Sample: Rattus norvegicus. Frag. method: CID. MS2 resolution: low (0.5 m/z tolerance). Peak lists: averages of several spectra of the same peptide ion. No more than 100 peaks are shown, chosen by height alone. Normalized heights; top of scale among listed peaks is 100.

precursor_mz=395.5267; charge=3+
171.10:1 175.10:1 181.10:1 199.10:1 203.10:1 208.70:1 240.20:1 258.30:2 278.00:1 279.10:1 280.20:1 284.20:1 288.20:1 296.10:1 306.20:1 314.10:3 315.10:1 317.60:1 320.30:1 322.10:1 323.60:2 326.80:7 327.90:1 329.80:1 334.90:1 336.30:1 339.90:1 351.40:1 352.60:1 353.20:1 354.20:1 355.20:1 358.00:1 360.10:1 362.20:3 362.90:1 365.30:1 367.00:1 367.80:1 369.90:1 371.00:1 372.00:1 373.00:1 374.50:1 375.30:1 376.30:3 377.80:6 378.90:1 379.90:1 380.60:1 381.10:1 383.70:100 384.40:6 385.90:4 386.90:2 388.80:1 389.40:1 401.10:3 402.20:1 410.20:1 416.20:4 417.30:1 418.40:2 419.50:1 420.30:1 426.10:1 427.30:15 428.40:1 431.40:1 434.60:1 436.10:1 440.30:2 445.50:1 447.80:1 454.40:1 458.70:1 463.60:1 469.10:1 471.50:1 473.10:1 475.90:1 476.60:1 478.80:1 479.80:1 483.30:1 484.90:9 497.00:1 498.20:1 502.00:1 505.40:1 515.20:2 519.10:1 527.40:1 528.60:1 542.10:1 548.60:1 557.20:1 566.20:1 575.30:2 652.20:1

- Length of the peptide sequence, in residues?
  The peptide is 10 residues long.

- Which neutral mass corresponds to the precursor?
  Subtract 1.00728 from the m/z and multiply the result by 3: 1183.558 Da.

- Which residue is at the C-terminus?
  R (arginine).

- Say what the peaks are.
  y3+: 416.20
y6++: 383.70
y7++: 427.30
y8++: 484.90
b3-H2O+: 314.10
b4-H2O+: 401.10
b7-H2O++: 376.30
b4-H2O+ 13C: 402.20
y3+ 13C: 417.30

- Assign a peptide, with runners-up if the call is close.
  {"ESDSNHVQLR": 0.99}

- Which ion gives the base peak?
  It is y6++ at m/z 383.70: the last 6 residues (NHVQLR), charge 2+.